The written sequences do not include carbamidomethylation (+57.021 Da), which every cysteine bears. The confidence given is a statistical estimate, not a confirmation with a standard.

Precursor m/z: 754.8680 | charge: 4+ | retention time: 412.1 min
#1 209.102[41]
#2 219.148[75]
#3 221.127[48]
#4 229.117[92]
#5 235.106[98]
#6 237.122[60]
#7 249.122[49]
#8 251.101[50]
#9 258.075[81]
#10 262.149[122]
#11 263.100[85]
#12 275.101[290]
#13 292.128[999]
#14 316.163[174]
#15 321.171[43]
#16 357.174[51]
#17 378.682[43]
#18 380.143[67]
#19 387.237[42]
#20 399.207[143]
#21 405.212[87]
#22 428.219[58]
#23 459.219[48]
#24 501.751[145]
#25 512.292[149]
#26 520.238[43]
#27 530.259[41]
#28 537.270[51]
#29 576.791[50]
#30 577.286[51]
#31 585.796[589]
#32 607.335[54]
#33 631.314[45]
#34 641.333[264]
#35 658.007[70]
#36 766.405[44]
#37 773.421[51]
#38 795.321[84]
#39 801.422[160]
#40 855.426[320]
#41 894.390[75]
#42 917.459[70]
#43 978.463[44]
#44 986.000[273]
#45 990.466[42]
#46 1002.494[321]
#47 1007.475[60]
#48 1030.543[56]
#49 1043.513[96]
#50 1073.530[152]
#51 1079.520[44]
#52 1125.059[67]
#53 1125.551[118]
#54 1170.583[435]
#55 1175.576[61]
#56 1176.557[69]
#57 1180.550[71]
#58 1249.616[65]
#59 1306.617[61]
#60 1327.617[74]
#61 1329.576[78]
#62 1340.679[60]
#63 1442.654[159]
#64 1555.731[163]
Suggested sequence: YQLDFTYDPVRYDGLPAFVDELHSR
Probability: 0.99
Mods: none | Formula: C139H198N34O42 | Matched intensity: 73% | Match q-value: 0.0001 | Protein: P-type domain-containing protein (TRIADDRAFT_25103, B3RWC4) | Residues: 1276-1300 | Neutral mass: 3015.443 Da | Stretches of unproven order: Y1-Q2, T6-Y7, P9-D13, G14-L15, S24-R25
Peak identities: 292.128: b2; 585.796: y10 2+; 1170.583: y10; 1002.494: y8; 855.426: y7; 275.101: b2-NH3; 986.000: y17 2+; 641.333: y5; 316.163: internal PAF; 1073.530: y9; 512.292: y4; 501.751: y8 2+; 399.207: y3; 262.149: y2; 235.106: internal DF-CO; 1043.513: y18 2+; 229.117: internal LD; 405.212: b3; 263.100: internal DF; 380.143: internal TYD; 1175.576: y20 2+; 1306.617: y22 2+; 1340.679: y12; 428.219: y7 2+; 537.270: y9 2+; 577.286: y10-NH3 2+; 357.174: internal QLD; 576.791: y10-H2O 2+; 249.122: internal FT; 221.127: internal FT-CO; 631.314: internal PVRYD; 378.682: y6 2+; 321.171: y5 2+; 520.238: b4; 530.259: internal PAFVD

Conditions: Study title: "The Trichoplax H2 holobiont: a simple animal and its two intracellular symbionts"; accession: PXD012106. Species sampled: Trichoplax sp. H2. The sample: material: whole animals. The protease here was trypsin. These are HCD spectra acquired on Q Exactive.